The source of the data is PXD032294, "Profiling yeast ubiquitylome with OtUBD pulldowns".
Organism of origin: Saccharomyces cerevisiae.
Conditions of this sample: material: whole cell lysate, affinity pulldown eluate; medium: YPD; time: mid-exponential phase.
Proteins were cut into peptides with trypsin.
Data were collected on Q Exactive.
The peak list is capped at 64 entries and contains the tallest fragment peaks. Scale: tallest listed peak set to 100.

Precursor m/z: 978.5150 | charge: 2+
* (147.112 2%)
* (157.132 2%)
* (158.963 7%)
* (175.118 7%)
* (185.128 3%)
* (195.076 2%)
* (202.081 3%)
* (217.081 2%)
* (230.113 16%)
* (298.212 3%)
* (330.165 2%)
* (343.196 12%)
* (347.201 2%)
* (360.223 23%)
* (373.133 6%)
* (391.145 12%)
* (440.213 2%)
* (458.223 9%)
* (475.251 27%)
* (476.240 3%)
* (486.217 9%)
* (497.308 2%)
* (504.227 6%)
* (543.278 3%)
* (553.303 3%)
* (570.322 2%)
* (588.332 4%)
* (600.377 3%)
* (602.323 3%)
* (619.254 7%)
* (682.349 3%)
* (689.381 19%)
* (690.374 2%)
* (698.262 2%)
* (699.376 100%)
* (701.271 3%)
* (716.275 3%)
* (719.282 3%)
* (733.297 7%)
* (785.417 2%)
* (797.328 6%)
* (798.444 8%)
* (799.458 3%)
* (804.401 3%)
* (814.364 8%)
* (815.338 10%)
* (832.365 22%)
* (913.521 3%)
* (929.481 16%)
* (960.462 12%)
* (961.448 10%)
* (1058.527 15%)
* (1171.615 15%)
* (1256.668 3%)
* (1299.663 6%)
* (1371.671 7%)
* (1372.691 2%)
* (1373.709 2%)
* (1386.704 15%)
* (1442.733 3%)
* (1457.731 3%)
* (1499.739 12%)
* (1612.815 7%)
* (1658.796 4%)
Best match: ALLSNASQLEMVPPSATAR
How sure: firm
Lower-ranked matches: nothing close
Theoretical neutral mass: 1955.0146 Da | Precursor error: +0.4 ppm | Explained intensity: 42% | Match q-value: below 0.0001 | Protein match: Protein NSG1 (NSG1, P38837) | Position in protein: 70-88 | Neutral mass: 1955.015 Da
Peak assignments: {"y7": 699.38, "y9": 929.48, "y13": 1386.70, "y11": 1171.62, "y10": 1058.53, "internal SQLE": 458.22, "y8": 798.44, "y1": 175.12, "y12": 1299.66, "y16": 1658.80, "b6-17": 553.30, "y6": 602.32, "y14": 1457.73, "b2": 185.13, "b3": 298.21, "y7-17": 682.35, "b6": 570.32, "a2": 157.13, "b8": 785.42, "y3": 347.20}